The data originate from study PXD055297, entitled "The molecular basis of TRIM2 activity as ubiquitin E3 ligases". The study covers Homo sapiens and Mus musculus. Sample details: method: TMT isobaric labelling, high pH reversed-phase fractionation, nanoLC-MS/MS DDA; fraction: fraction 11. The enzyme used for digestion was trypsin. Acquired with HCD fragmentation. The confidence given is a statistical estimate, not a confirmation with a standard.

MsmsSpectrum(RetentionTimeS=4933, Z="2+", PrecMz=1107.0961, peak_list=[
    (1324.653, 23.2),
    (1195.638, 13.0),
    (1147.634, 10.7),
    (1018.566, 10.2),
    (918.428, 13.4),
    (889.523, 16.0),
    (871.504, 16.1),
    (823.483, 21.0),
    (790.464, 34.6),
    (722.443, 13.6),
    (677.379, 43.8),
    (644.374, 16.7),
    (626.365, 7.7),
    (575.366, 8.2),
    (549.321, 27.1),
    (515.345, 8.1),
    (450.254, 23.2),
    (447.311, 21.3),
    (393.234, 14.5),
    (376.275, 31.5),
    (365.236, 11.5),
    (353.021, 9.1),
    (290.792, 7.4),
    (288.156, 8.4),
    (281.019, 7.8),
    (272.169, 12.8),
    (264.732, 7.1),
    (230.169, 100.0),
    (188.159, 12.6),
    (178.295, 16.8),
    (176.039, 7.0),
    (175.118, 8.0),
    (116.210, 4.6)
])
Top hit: [TMT6plex]-YGVQLVEEGADTFQAK[TMT6plex]
Reliability: near certain, 99%
Modified residues: a TMT 6/10/11-plex tag on the N-terminus and a TMT 6/10/11-plex tag on K16 | Chemical formula: C94[13C]8H159N21[15N]2O31 | Monoisotopic mass: 2212.1781 Da | Matched intensity: 68% | Bond coverage: 12 of 15 | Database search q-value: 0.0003 | Source protein: Large ribosomal subunit protein uL15m (Mrpl15, Q9CPR5) | Position in protein: 135-150 | Organism: Mus musculus | Neutral mass: 2212.178 Da | Order not shown by the fragments: E8-D11
Matched peaks: [(376.275, "y1"), (447.311, "y2"), (575.366, "y3"), (722.443, "y4"), (823.483, "y5"), (1324.653, "y10"), (393.234, "b1"), (450.254, "b2"), (549.321, "b3"), (677.379, "b4"), (790.464, "b5"), (889.523, "b6"), (1018.566, "b7"), (365.236, "a1"), (230.169, "whole tag")]